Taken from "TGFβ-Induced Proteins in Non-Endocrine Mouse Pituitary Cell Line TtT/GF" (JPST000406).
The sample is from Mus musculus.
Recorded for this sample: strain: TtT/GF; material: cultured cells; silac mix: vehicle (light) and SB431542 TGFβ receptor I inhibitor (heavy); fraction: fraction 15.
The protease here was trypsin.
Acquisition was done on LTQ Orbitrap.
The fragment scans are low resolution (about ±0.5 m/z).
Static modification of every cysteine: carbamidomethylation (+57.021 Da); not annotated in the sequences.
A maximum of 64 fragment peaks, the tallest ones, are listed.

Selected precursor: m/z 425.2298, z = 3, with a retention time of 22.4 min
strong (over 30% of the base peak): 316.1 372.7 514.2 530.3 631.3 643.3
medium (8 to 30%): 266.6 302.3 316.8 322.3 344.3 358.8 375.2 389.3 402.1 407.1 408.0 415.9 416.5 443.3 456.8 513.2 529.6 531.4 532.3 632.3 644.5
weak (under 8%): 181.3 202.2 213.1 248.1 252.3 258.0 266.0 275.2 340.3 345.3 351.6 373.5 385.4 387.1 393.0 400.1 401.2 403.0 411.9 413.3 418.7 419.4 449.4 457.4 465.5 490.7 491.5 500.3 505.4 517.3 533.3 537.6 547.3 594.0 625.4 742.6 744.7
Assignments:
- 344.3: y_2
- 443.3: y_3
- 530.3: y_4
- 643.3: y_5
- 322.3: y_5^2
- 742.6: y_6
- 500.3: y_8^2
- 275.2: b_2
- 532.3: b_4
- 266.6: b_4^2
- 631.3: b_5
- 316.1: b_5^2
- 372.7: b_6^2
- 416.5: b_7^2
- 547.3: b_9^2
- 514.2: b_4-H2O
- 456.8: b_8-H2O^2
- 375.2: a_3
- 531.4: y_4 isotope
- 533.3: b_4 isotope
- 632.3: b_5 isotope
- 644.5: y_5 isotope
Best candidate: HHQEVISVYR[+6.0201]
Match confidence: very strong, 99%
Elemental formula: C50[13C]6H86N18O16
Monoisotopic mass: 1272.6670 Da
Share of listed intensity explained: 65%
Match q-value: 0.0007
Protein: Ankycorbin (Rai14, Q9EP71)
Protein positions: 937-946
Species: Mus musculus
Measured neutral mass: 1272.668 Da
Order not fixed by the main ion series: Q3-E4